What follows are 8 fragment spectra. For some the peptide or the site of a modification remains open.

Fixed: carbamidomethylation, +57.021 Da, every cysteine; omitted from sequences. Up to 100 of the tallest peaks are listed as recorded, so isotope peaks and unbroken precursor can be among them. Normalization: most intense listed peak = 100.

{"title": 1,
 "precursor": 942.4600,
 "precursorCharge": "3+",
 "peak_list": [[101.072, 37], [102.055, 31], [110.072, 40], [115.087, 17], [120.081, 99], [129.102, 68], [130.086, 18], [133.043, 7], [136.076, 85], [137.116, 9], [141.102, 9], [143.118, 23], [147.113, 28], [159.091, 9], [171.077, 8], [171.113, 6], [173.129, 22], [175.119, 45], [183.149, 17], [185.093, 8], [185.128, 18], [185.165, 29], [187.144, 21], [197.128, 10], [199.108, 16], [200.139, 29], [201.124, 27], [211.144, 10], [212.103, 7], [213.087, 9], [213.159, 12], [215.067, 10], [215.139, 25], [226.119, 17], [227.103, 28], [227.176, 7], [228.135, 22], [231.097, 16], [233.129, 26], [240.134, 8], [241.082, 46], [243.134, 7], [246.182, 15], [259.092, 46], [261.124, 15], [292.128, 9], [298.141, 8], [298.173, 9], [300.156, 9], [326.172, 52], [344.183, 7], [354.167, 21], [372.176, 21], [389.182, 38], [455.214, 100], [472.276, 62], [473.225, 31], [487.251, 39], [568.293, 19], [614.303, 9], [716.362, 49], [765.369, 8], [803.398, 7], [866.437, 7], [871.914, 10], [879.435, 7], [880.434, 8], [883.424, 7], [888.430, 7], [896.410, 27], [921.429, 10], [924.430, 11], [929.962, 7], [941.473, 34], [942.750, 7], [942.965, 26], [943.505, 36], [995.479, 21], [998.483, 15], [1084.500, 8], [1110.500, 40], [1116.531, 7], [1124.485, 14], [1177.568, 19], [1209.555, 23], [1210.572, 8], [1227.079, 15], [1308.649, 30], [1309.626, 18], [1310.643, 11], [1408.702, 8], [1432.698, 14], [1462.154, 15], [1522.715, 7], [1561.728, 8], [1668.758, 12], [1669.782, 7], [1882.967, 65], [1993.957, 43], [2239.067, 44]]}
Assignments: 175.119 is y1 +R | 716.362 is y13 2+ | 487.251 is b5 | 1116.531 is b12 | 101.072 is a1 | 102.055 is imm(E)
Ranking:
#1 QLSASSEGSAPTSTSSQGTSSTAQPRRR picked at isotope +3 (0.45)
#2 TIEKSICTVCLDAPMPRVSEDIYK (0.10)
Another sequence also explains some of the peaks.

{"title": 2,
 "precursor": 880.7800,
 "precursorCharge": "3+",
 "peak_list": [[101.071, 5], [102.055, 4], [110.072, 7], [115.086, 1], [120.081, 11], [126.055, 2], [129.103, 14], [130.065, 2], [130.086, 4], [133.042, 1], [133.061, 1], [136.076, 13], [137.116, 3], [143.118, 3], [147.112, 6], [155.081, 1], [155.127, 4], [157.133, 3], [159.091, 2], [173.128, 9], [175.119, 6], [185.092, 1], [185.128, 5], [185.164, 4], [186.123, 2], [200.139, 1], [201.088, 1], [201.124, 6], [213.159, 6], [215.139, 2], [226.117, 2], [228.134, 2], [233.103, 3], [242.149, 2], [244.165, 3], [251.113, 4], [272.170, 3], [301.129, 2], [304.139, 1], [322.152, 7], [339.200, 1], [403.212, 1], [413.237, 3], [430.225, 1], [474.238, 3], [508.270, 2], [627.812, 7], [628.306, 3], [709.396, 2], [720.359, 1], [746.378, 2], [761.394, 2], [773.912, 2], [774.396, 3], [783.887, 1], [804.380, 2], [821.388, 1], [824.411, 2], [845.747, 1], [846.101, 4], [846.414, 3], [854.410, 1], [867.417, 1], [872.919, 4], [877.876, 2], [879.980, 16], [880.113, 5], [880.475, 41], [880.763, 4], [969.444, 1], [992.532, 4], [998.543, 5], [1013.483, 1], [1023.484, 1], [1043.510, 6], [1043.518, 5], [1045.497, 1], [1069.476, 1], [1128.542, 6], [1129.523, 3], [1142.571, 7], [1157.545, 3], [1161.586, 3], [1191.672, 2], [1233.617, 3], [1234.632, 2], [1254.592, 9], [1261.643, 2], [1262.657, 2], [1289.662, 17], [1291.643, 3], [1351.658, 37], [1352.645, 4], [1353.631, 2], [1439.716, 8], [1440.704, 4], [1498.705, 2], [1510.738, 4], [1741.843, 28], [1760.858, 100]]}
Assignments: 175.119 is y1 +R | 474.238 is y4 +GNQ | 1157.545 is y10 | 1254.592 is y11 +P | 627.812 is y11 2+ | 1351.658 is y12 +P | 1498.705 is y13 +F | 1760.858 is y15 +YV | 1043.518 is b10 | 1289.662 is b12 +VF | 1233.617 is b23 2+ | 185.092 is PS internal | 242.149 is QL internal | 101.071 is imm(Q) | 102.055 is imm(E) | 120.081 is imm(F) | 136.076 is imm(Y)
Ranking:
#1 ASNARPPSVYVFPPPTEQLN(+0.98)GNQR (0.50)
#2 ASNARPPSVYVFPPPTEQ(+0.98)LNGNQR (0.10)
Positional isomers that this scan does not fully resolve.

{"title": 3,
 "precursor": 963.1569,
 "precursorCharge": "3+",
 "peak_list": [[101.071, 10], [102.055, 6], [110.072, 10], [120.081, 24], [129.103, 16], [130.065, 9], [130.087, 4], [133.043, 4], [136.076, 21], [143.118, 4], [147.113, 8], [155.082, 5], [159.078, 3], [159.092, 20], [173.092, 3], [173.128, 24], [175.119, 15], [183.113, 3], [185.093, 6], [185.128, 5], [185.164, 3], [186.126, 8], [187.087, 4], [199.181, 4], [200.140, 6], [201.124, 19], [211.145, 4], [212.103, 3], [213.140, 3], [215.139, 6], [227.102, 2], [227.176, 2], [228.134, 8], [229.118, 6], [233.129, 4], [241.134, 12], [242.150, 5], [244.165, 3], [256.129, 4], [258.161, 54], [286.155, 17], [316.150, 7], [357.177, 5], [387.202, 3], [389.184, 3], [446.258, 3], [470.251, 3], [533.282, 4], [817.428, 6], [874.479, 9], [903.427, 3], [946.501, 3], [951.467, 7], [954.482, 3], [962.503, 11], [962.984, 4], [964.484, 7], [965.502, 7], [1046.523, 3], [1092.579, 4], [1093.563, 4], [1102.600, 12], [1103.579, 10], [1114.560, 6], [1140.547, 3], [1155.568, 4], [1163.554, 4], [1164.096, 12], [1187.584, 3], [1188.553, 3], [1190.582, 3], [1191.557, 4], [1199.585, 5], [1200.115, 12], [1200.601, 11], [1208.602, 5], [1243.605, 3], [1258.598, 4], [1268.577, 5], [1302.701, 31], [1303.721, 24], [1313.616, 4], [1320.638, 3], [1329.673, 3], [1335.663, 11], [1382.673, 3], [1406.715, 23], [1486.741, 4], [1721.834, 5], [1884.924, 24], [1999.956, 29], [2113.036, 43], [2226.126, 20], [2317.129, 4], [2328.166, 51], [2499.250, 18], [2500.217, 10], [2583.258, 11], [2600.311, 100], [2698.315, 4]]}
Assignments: 175.119 is y1 +R | 533.282 is y4 +CVV | 817.428 is y7 +GNI | 1092.579 is y9 +KF | 1335.663 is y12 +GAD | 1406.715 is y13 +A | 1721.834 is y16 +DTV | 1884.924 is y17 +Y | 1999.956 is y18 +D | 2113.036 is y19 +L | 2226.126 is y20 +L | 1164.096 is y21 2+ +T | 1199.585 is y22 2+ +A | 2499.250 is y23 +T | 2600.311 is y24 +T | 286.155 is b2 +WV | 387.202 is b3 +T | 1190.582 is y10-NH3 | 1155.568 is y21-NH3 2+ | 2583.258 is y24-NH3 | 258.161 is a2 | 155.082 is TA-H2O internal | 173.092 is TA internal | 173.128 is VT-CO internal | 183.113 is VT-H2O internal | 199.181 is LL-CO internal | 200.140 is NI-CO internal | 201.124 is VT internal | 215.139 is TL internal | 227.176 is LL internal | 228.134 is NI internal | 229.118 is LD internal | 316.150 is DTV internal | 120.081 is imm(F) | 133.043 is imm(C(cam)) | 136.076 is imm(Y) | 159.092 is imm(W)
Ranking:
#1 WVTTATLLDYDTVAGADKFGNICVVR picked at isotope +2 (0.99)
Cleavages seen: 15 of 25

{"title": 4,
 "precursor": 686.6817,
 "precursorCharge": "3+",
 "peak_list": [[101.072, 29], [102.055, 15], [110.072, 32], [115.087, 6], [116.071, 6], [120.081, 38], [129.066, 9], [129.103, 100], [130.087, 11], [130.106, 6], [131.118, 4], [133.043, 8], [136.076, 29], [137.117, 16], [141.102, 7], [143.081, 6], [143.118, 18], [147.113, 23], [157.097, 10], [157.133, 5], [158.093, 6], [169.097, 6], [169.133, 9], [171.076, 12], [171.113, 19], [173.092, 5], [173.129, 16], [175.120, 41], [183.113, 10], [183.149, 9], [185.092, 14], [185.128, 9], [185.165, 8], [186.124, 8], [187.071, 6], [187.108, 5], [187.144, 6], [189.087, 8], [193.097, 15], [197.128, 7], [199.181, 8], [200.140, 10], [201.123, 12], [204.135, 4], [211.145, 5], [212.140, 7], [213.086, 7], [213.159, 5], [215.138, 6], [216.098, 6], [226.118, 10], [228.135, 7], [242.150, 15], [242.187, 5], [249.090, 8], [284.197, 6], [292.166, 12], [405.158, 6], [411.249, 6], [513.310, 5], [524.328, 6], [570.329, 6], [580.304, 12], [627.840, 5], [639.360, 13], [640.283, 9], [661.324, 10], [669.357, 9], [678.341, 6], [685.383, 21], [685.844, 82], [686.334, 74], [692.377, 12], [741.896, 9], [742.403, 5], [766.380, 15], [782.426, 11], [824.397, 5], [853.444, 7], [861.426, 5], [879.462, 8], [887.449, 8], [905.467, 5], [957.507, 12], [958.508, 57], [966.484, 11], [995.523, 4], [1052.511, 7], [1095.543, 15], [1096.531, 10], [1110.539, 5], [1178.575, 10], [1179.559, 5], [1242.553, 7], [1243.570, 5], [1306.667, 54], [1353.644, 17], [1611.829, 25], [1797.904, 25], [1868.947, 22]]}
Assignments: 175.120 is y1 +R | 411.249 is y3 +VH | 524.328 is y4 +L | 639.360 is y5 +D | 995.523 is y8 +EQV | 1110.539 is y9 +D | 249.090 is b2 +M(+15.99)T | 158.093 is y1-NH3 | 1306.667 is y11-H2O | 185.092 is b2-CH4SO | 669.357 is b7-CH4SO | 101.072 is imm(Q) | 102.055 is imm(E) | 110.072 is imm(H)
Ranking:
#1 M(+15.99)TGADIKLTDEQVDLVHR picked at isotope +1 (0.70)

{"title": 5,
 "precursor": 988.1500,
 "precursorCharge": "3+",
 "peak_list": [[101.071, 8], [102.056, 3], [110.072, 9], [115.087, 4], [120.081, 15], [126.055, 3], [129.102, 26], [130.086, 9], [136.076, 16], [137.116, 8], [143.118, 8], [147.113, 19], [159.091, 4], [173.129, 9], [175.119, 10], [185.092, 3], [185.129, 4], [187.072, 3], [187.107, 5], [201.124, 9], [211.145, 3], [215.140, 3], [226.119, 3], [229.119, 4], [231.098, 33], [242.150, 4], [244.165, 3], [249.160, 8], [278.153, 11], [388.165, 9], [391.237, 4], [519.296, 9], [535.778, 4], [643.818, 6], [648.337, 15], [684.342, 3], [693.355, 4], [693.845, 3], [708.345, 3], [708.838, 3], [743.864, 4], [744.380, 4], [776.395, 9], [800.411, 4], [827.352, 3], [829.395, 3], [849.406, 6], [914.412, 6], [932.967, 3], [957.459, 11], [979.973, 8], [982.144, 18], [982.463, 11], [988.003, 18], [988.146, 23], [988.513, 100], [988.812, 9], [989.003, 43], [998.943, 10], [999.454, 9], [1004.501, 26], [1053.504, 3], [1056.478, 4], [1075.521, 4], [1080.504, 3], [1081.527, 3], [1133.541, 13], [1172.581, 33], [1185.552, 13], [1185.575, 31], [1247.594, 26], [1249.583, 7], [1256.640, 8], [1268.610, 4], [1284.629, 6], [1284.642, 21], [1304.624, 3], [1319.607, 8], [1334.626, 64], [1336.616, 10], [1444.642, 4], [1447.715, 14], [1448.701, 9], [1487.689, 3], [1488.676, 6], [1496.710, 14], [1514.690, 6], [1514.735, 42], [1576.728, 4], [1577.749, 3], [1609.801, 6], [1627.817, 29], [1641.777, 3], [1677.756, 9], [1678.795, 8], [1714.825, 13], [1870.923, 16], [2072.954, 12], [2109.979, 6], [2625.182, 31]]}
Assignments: 147.113 is y1 +K | 278.153 is y2 +M | 391.237 is y3 +L | 519.296 is y4 +Q | 648.337 is y5 +E | 776.395 is y6 +Q | 1004.501 is y8 +DL | 1133.541 is y9 +E | 1247.594 is y10 +N | 1334.626 is y11 +S | 1447.715 is y12 +L | 957.459 is b8 | 535.778 is b9 2+ +L | 1185.575 is b10 +D | 1284.642 is b11 +V | 693.355 is b12 2+ +T | 1514.735 is b13 +E | 1627.817 is b14 +L | 2072.954 is b18 | 129.102 is y1-H2O | 130.086 is y1-NH3 | 684.342 is b12-H2O 2+ | 1496.710 is b13-H2O | 1609.801 is b14-H2O | 849.406 is b15-NH3 2+ | 1256.640 is a11 | 982.144 is parent-NH3 3+ | 173.129 is VT-CO internal | 201.124 is VT internal | 229.119 is DL internal | 231.098 is TE internal | 242.150 is LQ internal | 101.071 is imm(Q) | 102.056 is imm(E)
Ranking:
#1 LRAEEKDDLDVTELSNEDLQEQLMK picked at isotope +1 (0.99)
Cleavages seen: 17 of 24

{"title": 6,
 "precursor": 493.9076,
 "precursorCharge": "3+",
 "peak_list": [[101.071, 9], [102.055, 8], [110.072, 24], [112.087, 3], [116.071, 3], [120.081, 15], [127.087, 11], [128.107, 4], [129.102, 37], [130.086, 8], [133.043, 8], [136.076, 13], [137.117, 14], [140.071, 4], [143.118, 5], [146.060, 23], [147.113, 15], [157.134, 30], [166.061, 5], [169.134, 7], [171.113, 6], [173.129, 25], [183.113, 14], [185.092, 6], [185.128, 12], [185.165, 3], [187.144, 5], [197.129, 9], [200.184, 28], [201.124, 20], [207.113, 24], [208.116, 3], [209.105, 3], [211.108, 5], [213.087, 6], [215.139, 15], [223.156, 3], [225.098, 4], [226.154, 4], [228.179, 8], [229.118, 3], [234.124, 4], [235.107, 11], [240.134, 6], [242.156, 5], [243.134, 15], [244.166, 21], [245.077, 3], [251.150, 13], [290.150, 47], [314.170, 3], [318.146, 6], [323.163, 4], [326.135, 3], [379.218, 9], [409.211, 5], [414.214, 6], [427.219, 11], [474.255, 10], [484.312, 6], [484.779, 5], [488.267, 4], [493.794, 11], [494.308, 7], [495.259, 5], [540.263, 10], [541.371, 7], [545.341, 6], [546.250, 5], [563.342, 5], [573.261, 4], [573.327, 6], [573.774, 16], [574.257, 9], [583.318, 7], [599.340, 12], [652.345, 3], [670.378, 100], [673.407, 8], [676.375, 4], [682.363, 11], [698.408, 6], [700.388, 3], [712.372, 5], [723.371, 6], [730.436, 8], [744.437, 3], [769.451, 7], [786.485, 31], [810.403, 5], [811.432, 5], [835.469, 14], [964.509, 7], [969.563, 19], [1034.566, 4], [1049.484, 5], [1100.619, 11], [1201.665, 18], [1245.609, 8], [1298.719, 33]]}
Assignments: 185.128 is y1 +R(+10.01) | 314.170 is y2 +E | 540.263 is y4 +PE | 676.375 is y5 +K(+8.01) | 1049.484 is y8 +DEE | 573.774 is y9 2+ +P | 1245.609 is y10 +V | 235.107 is b2 +SF | 546.250 is b5 +VPD | 207.113 is a2 | 102.055 is imm(E) | 120.081 is imm(F) | 208.116 is a2 isotope
Ranking:
#1 SFVPDEEK(+8.01)PEER(+10.01) (0.75)

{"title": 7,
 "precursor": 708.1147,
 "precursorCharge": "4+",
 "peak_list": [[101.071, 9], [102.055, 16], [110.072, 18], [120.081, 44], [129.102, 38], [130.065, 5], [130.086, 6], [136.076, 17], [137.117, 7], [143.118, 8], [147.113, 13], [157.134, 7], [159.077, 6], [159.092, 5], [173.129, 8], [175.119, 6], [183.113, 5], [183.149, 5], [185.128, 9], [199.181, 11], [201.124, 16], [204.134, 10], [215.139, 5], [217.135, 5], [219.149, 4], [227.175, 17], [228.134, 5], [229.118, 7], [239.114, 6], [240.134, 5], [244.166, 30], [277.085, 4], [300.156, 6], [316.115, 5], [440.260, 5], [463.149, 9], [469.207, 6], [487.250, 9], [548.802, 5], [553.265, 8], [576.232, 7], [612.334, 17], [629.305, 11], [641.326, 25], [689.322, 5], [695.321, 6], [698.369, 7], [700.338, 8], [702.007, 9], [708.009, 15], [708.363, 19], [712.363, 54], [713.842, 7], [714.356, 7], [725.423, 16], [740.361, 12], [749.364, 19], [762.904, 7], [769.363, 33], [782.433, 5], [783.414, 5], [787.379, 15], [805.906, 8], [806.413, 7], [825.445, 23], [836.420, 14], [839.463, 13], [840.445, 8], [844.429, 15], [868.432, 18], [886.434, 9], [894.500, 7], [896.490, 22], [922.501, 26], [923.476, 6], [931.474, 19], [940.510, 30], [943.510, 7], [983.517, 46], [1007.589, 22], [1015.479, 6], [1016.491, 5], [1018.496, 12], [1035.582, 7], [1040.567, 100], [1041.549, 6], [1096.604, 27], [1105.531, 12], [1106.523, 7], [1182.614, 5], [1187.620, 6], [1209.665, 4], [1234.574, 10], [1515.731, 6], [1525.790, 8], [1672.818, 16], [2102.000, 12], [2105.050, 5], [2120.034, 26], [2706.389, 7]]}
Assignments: no ion series assigned
Ranking: no peptide assigned

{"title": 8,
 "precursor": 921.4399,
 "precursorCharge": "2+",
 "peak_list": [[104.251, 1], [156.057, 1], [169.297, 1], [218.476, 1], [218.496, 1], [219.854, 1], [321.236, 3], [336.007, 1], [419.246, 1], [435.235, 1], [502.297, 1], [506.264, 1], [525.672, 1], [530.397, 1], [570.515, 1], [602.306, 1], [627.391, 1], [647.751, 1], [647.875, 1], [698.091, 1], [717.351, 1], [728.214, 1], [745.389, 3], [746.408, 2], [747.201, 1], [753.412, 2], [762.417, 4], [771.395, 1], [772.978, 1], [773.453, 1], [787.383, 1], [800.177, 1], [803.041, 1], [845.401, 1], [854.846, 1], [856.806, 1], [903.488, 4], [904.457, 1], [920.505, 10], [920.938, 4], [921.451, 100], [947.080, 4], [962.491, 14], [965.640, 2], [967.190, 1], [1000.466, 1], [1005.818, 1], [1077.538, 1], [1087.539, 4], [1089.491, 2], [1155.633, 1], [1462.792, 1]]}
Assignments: 845.401 is y8 | 1087.539 is y10 +EI
Ranking:
#1 YAATPSYEIHSTCAAAK picked at isotope +1 (0.50)
#2 PASITETSFSLLM(+15.99)AEAAS (0.15)
Another sequence also explains some of the peaks.

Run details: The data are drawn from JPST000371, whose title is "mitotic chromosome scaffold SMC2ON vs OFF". Sampled organism(s): Gallus gallus. Mitotic chromosome scaffolds isolated from SILAC-labelled cells with SMC2 on or off, mixed, digested and analysed by LC-MS/MS with HCD on an LTQ Orbitrap Velos. The digesting enzyme was trypsin. Tandem mass spectra were obtained on LTQ Orbitrap Velos.